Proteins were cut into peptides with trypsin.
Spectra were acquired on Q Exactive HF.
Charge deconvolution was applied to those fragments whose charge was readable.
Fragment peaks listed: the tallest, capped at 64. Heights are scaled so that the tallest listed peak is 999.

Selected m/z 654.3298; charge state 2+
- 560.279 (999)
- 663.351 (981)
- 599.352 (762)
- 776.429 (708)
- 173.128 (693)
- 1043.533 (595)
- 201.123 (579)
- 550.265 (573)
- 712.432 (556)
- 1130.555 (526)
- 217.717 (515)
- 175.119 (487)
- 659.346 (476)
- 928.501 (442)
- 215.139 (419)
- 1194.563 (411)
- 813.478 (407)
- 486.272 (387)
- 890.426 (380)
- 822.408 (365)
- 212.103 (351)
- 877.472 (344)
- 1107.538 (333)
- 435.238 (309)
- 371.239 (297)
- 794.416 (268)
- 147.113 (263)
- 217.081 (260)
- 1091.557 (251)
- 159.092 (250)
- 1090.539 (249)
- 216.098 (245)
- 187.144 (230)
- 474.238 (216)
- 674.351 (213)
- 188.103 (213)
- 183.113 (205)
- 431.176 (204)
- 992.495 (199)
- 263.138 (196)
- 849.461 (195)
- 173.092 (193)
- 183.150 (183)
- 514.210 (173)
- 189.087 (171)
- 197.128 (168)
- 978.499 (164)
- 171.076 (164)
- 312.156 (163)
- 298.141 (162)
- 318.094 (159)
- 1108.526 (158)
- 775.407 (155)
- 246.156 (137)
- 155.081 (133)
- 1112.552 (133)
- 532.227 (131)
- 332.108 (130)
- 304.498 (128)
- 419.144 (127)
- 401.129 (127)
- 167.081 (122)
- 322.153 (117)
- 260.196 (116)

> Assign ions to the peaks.
mz,ion
175.12,y(1) +R
322.15,y(2) +M[Oxidation]
435.24,y(3) +I
550.27,y(4) +D
663.35,y(5) +L
776.43,y(6) +L
877.47,y(7) +T
992.50,y(8) +D
1107.54,y(9) +D
1194.56,y(10) +S
201.12,b(2) +LS
431.18,b(4) +DD
532.23,b(5) +T
371.24,y(3)-CH4SO
599.35,y(5)-CH4SO
712.43,y(6)-CH4SO
813.48,y(7)-CH4SO
1043.53,y(9)-CH4SO
183.11,b(2)-H2O
298.14,b(3)-H2O
514.21,b(5)-H2O
173.13,a(2)
318.09,int(SDD)
332.11,int(DDT)
419.14,int(SDDT)

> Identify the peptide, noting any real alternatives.
LSDDTLLDIM[Oxidation]R (0.99)

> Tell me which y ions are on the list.
y1, y2, y3, y4, y5, y6, y7, y8, y9 and y10.

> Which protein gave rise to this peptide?
Hexokinase HKDC1 (HKDC1, Q2TB90), residues 31 to 41.

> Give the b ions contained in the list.
b2, b4 and b5.